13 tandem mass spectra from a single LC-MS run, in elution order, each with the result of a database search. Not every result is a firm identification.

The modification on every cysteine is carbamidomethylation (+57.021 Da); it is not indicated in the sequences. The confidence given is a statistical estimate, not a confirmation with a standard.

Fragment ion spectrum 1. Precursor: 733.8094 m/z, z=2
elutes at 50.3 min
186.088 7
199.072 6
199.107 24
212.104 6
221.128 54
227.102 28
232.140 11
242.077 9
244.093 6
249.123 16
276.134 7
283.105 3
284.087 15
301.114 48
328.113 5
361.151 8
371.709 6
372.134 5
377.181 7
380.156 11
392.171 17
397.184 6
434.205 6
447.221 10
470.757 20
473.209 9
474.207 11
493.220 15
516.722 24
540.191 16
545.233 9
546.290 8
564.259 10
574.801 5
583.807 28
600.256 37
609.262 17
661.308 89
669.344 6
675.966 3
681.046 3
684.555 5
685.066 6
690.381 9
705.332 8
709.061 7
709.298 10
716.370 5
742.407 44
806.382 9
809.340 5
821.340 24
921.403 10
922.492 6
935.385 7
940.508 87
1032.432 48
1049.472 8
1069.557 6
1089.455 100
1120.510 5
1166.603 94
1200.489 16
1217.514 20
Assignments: 1089.46 y10; 661.31 y6; 221.13 a2; 1032.43 y9; 600.26 y11-H2O++; 821.34 y7; 516.72 y9++; 1217.51 y11; 609.26 y11++; 392.17 y3; 1200.49 y11-NH3; 249.12 b2; 493.22 y4; 232.14 y2; 564.26 y5; 545.23 y10++; 377.18 b3; 276.13 internal-FQ; 935.39 y8; 186.09 internal-QG; 212.10 internal-PN; 397.18 internal-QGPN; 434.21 b4; 372.13 internal-PNC
Top hit: TFQGPNCPATCGR selected as M+1, probability 90%

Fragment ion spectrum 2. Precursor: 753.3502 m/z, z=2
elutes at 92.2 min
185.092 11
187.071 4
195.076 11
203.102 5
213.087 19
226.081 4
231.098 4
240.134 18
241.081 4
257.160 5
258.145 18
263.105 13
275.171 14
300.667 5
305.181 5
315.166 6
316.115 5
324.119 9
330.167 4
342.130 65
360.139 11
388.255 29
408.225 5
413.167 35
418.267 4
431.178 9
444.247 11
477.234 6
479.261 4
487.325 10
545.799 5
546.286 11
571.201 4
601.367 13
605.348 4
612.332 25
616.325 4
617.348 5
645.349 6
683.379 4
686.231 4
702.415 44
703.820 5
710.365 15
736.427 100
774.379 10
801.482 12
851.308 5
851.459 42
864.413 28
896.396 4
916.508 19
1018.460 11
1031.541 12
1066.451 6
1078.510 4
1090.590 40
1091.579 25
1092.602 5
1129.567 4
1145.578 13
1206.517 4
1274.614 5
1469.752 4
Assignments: 342.13 b3-H2O; 702.42 y6; 388.26 y3; 916.51 y8; 213.09 b2-H2O; 258.15 y2-NH3; 275.17 y2; 1145.58 y10; 601.37 y5; 801.48 y7; 1031.54 y9; 360.14 b3; 487.33 y4; 431.18 internal-DDVT; 315.17 internal-VTN; 203.10 a2; 1274.61 y11; 257.16 y2-H2O; 231.10 b2; 686.23 b6-H2O; 571.20 b5-H2O
Top hit: ETENDDVTNVIQK selected as M+1, probability 90%

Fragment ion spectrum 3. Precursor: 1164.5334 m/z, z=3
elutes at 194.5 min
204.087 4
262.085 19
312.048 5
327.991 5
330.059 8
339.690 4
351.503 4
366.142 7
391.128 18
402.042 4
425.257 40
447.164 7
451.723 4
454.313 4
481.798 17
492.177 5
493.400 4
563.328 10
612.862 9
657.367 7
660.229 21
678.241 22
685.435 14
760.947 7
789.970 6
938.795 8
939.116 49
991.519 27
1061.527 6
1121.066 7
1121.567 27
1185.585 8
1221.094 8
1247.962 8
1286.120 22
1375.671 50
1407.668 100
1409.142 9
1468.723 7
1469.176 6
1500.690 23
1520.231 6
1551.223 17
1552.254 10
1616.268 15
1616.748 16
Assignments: 1407.67 y27++; 1375.67 y27-CH4SO++; 425.26 y8++; 991.52 y19++; 1500.69 y29++; 678.24 b6; 660.23 b6-H2O; 262.09 b2; 391.13 b3; 481.80 y9++; 1551.22 y30++; 563.33 y10++; 612.86 y11++; 1221.09 y24++; 1185.59 y23++; 1121.07 y22++; 760.95 y14++; 492.18 b4
Top hit: TCETGEPM[+15.9949]EAESGDTSSEGPAQVYLPGRGPPLR, probability 90%

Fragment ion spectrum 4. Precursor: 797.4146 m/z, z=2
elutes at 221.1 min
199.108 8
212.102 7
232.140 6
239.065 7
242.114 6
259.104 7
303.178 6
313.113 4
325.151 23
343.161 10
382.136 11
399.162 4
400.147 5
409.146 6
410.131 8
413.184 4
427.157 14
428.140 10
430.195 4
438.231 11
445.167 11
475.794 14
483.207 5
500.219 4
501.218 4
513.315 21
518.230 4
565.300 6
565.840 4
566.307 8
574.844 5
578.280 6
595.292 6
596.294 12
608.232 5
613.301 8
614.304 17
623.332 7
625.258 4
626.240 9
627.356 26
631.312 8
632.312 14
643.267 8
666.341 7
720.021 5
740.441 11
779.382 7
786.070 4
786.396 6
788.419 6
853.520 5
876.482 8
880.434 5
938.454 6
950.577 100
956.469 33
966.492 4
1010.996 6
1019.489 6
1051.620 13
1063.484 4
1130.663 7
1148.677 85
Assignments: 950.58 y9; 1148.68 y11; 627.36 y6; 513.32 y5; 475.79 y9++; 427.16 b5-H2O; 1051.62 y10; 445.17 b5; 740.44 y7; 428.14 b5-NH3; 626.24 b7-NH3; 199.11 internal-PT; 643.27 b7; 259.10 internal-SGN; 212.10 internal-NP; 1130.66 y11-H2O; 232.14 y2; 303.18 y3; 788.42 precursor-NH3++; 574.84 y11++; 853.52 y8; 313.11 b4-H2O; 625.26 b7-H2O; 565.84 y11-H2O++; 966.49 b10
Top hit: EGSGNPTPLINPLAGR selected as M+1, probability 90%

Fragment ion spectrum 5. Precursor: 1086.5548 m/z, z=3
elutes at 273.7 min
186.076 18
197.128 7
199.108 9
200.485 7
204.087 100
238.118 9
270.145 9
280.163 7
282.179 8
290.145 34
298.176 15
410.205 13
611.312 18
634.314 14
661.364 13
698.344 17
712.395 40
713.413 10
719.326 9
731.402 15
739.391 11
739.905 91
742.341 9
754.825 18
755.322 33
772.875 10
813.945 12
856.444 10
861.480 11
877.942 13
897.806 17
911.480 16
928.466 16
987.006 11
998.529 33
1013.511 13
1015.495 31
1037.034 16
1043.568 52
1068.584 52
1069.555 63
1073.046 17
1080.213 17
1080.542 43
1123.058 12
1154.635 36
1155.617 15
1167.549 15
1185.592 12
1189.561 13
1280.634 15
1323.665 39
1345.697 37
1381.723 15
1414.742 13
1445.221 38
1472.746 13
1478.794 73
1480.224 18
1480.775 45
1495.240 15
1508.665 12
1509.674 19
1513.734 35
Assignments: 739.91 y14++; 1478.79 y14; 1080.54 precursor-NH3+++; 1323.67 y25++; 1154.64 y11; 998.53 y9; 1480.22 y28++; 611.31 b6; 1080.21 precursor-H2O+++; 698.34 b7; 1037.03 y19++; 298.18 b3; 1167.55 b12-NH3; 731.40 y14-NH3++; 661.36 y6; 1189.56 b23-H2O++; 1123.06 y21++; 861.48 y8; 199.11 b2; 280.16 b3-H2O
Top hit: TPVANQSSNLTATQMSFPVQGVHTVAQTVSR selected as M+1, probability 80%; TPVANQSSN[+0.9840]LTATQMSFPVQGVHTVAQTVSR, probability 5%

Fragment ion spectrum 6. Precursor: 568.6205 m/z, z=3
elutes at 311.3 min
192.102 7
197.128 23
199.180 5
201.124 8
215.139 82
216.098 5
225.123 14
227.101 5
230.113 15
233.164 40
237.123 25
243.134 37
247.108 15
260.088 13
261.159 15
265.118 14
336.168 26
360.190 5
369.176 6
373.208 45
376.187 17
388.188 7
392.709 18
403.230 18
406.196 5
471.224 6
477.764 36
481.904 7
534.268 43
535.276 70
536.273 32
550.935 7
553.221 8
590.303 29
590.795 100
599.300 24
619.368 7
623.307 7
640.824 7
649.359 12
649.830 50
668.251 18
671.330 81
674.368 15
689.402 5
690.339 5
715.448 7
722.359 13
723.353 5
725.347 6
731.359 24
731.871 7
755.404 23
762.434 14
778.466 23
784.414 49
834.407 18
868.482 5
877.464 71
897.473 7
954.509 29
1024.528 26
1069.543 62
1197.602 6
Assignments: 590.80 y10-NH3++; 215.14 a2; 671.33 y5; 535.28 y9++; 1069.54 y9; 649.83 y11++; 784.41 y6; 534.27 y4; 243.13 b2; 477.76 y8++; 590.30 y10-H2O++; 954.51 y8; 336.17 y5++; 237.12 internal-YT-CO; 731.36 y12++; 599.30 y10++; 403.23 y3; 392.71 y6++; 247.11 internal-YT-H2O; 230.11 internal-TQ; 265.12 internal-YT; 225.12 b2-H2O; 722.36 y12-H2O++; 388.19 b3-H2O; 640.82 y11-H2O++; 1197.60 y10; 406.20 b3
Top hit: ELYTQN[+0.9840]GILHMLDR, probability 99%

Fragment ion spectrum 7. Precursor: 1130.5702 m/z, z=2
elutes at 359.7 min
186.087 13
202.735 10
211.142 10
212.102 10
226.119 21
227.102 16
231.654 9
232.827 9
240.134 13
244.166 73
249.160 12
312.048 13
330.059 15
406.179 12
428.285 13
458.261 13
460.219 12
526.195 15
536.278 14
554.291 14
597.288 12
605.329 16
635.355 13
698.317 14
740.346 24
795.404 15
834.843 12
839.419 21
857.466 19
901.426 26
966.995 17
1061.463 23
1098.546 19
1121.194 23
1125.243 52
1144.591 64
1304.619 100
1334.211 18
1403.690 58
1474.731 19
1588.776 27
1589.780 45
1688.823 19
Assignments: 1304.62 y11; 244.17 y2; 1144.59 y10; 1403.69 y12; 1589.78 y14 isotope; 1588.78 y14; 839.42 b9-NH3; 1474.73 y13; 227.10 internal-PE; 605.33 y5; 554.29 b6-H2O; 186.09 b2; 458.26 y4
Top hit: GQLTTAVNAVCPEAELFVDPK selected as M+1, probability 85%; GQLTTAVN[+0.9840]AVCPEAELFVDPK, probability 5%

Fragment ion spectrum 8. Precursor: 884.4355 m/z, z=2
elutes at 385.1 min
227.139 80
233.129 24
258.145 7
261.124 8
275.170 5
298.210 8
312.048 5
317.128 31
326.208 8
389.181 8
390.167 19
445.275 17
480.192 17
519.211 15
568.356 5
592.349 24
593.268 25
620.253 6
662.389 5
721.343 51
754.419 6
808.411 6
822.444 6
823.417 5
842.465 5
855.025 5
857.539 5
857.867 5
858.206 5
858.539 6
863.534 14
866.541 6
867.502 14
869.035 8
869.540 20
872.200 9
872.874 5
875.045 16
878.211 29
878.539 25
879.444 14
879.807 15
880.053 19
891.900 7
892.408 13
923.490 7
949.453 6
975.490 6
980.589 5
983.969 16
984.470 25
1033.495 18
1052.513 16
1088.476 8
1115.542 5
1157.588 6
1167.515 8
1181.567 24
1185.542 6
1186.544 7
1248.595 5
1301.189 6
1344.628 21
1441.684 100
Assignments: 1441.68 y12; 721.34 y12++; 592.35 y5; 1181.57 y10; 1344.63 y11; 390.17 internal-PYE; 445.28 y4; 1052.51 y9; 519.21 internal-PYEE; 923.49 y8; 258.15 y2-NH3; 822.44 y7; 620.25 internal-PYEET; 275.17 y2
Top hit: [+43.0058]-ALVPYEETTEFGLQK, probability 90%

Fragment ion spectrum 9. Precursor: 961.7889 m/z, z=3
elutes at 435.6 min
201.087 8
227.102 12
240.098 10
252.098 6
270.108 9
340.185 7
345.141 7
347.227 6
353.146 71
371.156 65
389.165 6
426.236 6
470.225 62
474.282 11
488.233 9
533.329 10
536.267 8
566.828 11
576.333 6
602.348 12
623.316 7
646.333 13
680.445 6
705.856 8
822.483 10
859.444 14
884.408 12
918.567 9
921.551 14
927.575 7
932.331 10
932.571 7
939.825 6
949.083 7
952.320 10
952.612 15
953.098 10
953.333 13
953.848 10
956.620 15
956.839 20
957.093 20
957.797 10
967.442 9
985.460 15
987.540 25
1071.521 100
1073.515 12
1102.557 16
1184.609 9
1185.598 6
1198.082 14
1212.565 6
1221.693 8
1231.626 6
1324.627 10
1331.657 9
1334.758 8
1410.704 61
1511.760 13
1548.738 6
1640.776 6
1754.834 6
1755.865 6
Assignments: 1071.52 y9; 1410.70 y12; 985.46 y18++; 1198.08 y23++; 859.44 y7; 1511.76 y13; 646.33 y5; 474.28 y3; 1184.61 y10; 705.86 y12++; 536.27 y9++; 340.19 internal-PEI; 345.14 internal-NET; 1754.83 y15; 426.24 internal-PVSAA; 1640.78 y14
Top hit: [+43.0058]-ASSTVPVSAAGSANETPEIPDNVGDWLR, probability 90%

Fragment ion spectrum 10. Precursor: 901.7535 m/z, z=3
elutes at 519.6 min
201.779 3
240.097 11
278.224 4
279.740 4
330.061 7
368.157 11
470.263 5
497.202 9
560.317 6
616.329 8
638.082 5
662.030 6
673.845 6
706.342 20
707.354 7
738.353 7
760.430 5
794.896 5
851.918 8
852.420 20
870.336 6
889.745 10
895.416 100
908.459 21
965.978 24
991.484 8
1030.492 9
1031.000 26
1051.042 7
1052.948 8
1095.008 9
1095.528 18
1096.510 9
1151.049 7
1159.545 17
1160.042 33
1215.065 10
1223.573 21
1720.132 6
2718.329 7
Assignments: 1160.04 y21++ isotope; 965.98 y18++; 908.46 y17++; 1223.57 y22++; 1159.55 y21++; 240.10 b2-H2O; 368.16 b3-H2O; 1215.07 y22-NH3++; 1095.01 y20++; 497.20 b4-H2O; 1030.49 y19++; 851.92 y16++; 616.33 y12++; 1151.05 y21-NH3++; 738.35 y14++; 673.85 y13++; 560.32 y6; 794.90 y15++; 760.43 y8; 470.26 internal-LNLE
Top hit: Q[+0.9840]QQEEEDLNLEDRGEETVLGGGTR, probability 55%; QQQEEEDLNLEDRGEETVLGGGTR selected as M+1, probability 30%; QQ[+0.9840]QEEEDLNLEDRGEETVLGGGTR, probability 10%

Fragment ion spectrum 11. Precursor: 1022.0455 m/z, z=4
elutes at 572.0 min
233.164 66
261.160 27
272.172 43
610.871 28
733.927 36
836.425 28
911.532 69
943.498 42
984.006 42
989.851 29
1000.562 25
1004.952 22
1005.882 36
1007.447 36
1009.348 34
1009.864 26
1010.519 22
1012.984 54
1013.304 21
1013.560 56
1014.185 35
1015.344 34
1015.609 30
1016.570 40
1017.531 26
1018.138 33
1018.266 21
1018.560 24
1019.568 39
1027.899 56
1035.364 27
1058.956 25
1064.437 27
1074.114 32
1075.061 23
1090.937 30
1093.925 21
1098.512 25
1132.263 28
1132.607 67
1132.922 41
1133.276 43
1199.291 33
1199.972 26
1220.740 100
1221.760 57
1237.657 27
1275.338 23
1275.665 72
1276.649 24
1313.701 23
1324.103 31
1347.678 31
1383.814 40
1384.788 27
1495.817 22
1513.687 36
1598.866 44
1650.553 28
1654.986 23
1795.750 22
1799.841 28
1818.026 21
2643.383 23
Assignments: 1220.74 y11; 1275.67 b33+++; 911.53 y8; 1132.61 y29+++ isotope; 233.16 a2; 1383.81 y12; 610.87 y11++; 1132.26 y29+++; 261.16 b2; 1017.53 precursor-NH3++++; 1275.34 y33+++; 1093.93 y28+++
Top hit: FLDNSLDTVLNRPPGFLQVCDWLYPLVPDRSPVLK selected as M+1, probability 45%; FLDN[+0.9840]SLDTVLNRPPGFLQVCDWLYPLVPDRSPVLK, probability 5%

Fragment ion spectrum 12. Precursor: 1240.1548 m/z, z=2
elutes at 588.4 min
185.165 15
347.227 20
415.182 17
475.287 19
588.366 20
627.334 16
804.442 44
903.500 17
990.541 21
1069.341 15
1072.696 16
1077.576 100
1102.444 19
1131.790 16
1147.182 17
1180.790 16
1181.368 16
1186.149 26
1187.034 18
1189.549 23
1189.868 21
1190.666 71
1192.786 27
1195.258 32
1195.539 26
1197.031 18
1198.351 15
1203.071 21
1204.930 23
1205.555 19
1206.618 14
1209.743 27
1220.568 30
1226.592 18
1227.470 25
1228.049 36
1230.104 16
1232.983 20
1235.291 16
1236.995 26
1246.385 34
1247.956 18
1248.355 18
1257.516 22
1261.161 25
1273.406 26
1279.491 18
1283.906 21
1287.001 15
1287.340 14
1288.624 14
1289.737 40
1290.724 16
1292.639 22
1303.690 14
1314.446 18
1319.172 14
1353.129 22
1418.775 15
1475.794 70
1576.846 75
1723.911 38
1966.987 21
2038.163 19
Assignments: 1077.58 y10; 1576.85 y15; 1190.67 y11; 1475.79 y14; 804.44 y7; 1289.74 y12; 1723.91 y16; 990.54 y9; 1966.99 y18; 588.37 y5; 347.23 y3; 475.29 y4; 903.50 y8; 415.18 internal-EGLD; 627.33 b6; 1418.78 y13; 185.17 a2; 1288.62 b12
Top hit: LVEGLDQFTGEVISSVSELQSLK selected as M+1, probability 90%

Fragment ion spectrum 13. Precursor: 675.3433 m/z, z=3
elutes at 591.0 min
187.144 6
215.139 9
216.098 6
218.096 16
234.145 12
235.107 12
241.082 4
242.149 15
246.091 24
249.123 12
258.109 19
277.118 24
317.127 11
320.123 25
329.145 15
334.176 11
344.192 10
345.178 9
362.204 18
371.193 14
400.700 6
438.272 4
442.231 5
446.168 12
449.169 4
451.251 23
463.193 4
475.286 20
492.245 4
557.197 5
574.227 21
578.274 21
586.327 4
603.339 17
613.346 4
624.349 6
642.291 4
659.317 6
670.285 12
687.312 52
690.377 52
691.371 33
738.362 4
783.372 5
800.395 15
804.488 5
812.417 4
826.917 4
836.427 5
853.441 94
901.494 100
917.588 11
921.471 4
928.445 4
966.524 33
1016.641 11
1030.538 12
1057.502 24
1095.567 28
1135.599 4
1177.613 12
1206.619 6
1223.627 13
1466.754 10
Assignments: 853.44 y7; 690.38 y6; 687.31 b6; 966.52 y8; 1095.57 y9; 1057.50 b9; 246.09 b2; 574.23 b5; 475.29 y4; 258.11 internal-EQ; 362.20 y3; 603.34 y5; 218.10 a2; 242.15 internal-QI; 800.40 b7; 329.15 internal-AEQ; 371.19 internal-EQI; 1223.63 y10; 234.15 y2; 446.17 b4; 670.29 b6-NH3; 317.13 b3; 344.19 y3-H2O; 345.18 y3-NH3; 216.10 internal-SQ; 659.32 a6; 783.37 b7-NH3; 557.20 b5-NH3; 442.23 internal-AEQI; 492.25 internal-IYSQ; 928.45 b8
Top hit: NMAEQIIQEIYSQIQSK selected as M+1, probability 90%

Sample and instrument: The material is from Homo sapiens. Conditions of this sample: material: cell lysate tryptic digest; method: 1D RP UHPLC-MS/MS, 600 min gradient. The proteins had been digested by trypsin. Fragmented by HCD.